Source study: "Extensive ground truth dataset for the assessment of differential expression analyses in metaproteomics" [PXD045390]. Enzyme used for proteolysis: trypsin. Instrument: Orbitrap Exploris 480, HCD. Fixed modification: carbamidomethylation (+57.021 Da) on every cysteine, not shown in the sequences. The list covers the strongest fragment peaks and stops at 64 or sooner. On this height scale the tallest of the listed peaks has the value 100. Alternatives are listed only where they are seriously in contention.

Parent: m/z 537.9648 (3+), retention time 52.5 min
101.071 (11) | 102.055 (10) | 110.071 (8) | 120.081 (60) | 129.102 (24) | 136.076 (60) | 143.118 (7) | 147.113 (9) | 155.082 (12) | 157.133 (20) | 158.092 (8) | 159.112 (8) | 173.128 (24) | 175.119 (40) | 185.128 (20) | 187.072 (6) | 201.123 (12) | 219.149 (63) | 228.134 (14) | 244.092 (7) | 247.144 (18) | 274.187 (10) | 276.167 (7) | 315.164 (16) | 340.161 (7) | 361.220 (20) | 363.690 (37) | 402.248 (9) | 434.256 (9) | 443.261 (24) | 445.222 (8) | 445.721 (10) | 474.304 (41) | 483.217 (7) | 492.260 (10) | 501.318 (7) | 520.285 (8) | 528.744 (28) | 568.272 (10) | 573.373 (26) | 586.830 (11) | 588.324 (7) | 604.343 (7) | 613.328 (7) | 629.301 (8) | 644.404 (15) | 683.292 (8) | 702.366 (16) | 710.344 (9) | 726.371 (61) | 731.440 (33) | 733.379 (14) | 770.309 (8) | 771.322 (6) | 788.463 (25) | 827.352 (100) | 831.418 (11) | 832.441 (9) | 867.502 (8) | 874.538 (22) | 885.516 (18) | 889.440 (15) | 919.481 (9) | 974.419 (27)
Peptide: VQKGEANPGSAVLSVR - almost certain
Modified residues: none
Formula: C68H118N22O23
Monoisotopic mass: 1610.8740 Da
Matched intensity: 30%
Cleavages seen: 11 of 15
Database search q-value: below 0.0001
Observed mass: 1610.873 Da
Order not fixed by the main ion series: V1-Q2, K3-A6
Peak annotations: Imm-Q 101.07 | Imm-E 102.06 | y1-17 158.09 | y1 175.12 | b2 228.13 | y2 274.19 | int. KGE 315.16 | int. ANPG 340.16 | y3 361.22 | y9-18(2+) 434.26 | y9(2+) 443.26 | y4 474.30 | y5 573.37 | b6 613.33 | y6 644.40 | b7-17 710.34 | y7 731.44 | y8 788.46 | y9-18 867.50 | y9 885.52